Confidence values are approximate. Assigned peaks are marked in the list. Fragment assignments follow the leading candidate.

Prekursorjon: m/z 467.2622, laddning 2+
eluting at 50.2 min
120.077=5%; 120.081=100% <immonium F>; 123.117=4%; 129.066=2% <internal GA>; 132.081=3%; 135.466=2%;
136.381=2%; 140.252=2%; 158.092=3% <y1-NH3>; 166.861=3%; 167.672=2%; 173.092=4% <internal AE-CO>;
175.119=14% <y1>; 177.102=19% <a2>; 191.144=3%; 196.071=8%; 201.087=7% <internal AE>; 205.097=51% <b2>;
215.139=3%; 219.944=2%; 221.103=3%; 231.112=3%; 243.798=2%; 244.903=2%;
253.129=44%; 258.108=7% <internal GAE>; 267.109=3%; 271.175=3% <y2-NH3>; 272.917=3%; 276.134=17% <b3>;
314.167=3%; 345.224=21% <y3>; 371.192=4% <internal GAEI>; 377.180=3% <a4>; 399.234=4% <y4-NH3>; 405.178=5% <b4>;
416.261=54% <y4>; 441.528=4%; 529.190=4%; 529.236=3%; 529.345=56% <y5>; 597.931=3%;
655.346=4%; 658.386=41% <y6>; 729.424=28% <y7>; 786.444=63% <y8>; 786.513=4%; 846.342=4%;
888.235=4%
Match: FGAEIAGLR - 99%
Modified residues: none
Precursor mass error: +2.0 ppm
Share of listed intensity explained: 80%
Precursor neutral mass: 932.510 Da

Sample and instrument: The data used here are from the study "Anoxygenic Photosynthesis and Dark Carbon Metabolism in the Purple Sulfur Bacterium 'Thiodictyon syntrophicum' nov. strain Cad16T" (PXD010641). The sample was taken from Candidatus Thiodictyon syntrophicum str. Cad16. Conditions of this sample: strain: Cad16T; genome: GCA_002813775.1; material: cells from in situ dialysis bag culture; medium: autotrophic Pfennig's medium II; setting: Lake Cadagno chemocline, in situ. Proteins were proteolysed with trypsin. The peptide ions were fragmented by HCD; the mass spectrometer was Q Exactive.